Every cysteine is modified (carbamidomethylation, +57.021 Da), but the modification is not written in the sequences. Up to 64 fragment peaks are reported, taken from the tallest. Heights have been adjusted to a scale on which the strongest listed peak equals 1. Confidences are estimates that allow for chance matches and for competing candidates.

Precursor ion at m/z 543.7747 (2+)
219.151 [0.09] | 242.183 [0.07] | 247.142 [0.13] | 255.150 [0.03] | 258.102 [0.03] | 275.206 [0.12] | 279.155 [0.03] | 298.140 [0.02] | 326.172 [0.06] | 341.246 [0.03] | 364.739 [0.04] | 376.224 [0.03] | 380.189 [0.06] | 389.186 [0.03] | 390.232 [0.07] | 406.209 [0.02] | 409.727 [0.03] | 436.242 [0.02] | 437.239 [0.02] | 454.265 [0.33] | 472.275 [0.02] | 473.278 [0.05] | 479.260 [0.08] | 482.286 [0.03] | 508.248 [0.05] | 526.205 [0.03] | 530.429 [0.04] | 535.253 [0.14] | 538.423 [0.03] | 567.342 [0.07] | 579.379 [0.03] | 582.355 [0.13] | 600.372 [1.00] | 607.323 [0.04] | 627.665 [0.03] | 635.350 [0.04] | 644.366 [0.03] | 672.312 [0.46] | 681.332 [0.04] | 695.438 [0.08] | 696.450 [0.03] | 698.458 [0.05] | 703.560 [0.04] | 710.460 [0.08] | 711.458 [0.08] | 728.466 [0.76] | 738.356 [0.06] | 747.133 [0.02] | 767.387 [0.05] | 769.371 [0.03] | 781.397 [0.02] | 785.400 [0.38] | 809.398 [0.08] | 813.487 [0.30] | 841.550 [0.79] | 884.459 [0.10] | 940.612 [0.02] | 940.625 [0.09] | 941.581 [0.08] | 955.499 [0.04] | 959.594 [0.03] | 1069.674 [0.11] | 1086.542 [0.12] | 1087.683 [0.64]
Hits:
1. MAVLHEQMK [near certain]
Modifications: none
Elemental formula: C46H79N13O13S2
Theoretical neutral mass: 1085.5362 Da
Source protein: Nuclear autoantigenic sperm protein (Nasp, Q99MD9)
Protein's organism: Mus musculus
Order taken from the database: M8-K9
Assignments: 406.209 -> y3, 535.253 -> y4, 672.312 -> y5, 785.400 -> y6, 884.459 -> y7, 955.499 -> y8, 681.332 -> b6, 809.398 -> b7, 389.186 -> y3-NH3, 767.387 -> y6-H2O, 781.397 -> a7, 1086.542 -> p

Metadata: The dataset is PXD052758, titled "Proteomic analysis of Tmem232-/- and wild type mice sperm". The material is from Mus musculus. The sample: material: sperm from caudal epididymis; time: 8 weeks old; multiplexed genotypes: Tmem232 knockout and wild type. The protease here was trypsin. For these measurements the instrument was timsTOF Pro. The peak lists were processed by MaxQuant, which moves fragments of known charge to their 1+ m/z.